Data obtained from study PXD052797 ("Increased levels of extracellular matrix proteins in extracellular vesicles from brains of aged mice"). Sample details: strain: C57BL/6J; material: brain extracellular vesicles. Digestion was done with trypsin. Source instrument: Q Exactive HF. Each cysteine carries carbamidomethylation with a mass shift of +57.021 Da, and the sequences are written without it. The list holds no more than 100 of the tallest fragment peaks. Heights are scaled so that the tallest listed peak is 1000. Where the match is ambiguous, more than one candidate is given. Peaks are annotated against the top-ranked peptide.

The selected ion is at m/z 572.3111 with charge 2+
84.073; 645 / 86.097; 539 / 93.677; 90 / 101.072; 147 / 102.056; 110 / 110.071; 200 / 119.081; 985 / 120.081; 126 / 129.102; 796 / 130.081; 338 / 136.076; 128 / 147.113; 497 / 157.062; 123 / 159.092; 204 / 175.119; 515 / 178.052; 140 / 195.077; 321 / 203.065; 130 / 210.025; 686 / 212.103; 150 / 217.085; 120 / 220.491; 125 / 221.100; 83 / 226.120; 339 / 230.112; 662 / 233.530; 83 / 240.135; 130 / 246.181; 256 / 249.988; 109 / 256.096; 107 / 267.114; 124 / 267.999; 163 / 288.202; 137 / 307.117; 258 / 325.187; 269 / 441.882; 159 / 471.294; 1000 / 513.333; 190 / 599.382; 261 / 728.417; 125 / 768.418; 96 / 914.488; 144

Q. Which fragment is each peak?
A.
| m/z | ion |
|---|---|
| 147.113 | y1 +K |
| 246.181 | y2 +V |
| 471.294 | y4 +PQ |
| 599.382 | y5 +K |
| 728.417 | y6 +E |
| 230.112 | b2 +TQ |
| 129.102 | y1-H2O |
| 212.103 | b2-H2O |
| 325.187 | internal PQV |
| 101.072 | immonium Q |
| 102.056 | immonium E |
| 159.092 | immonium W |

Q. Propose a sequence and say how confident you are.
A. TQWEKPQVK (prob. 0.99)

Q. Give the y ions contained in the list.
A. y1, y2, y4, y5 and y6.

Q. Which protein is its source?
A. Ryanodine receptor 2 (Ryr2, E9Q401), residues 4157 to 4165 (shared; other genes: 1).

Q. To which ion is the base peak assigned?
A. That peak, m/z 471.294, is y4: the last 4 residues (PQVK), charge 1+.

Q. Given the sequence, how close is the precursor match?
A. The theoretical m/z is 572.3115, which gives an error of -0.7 ppm.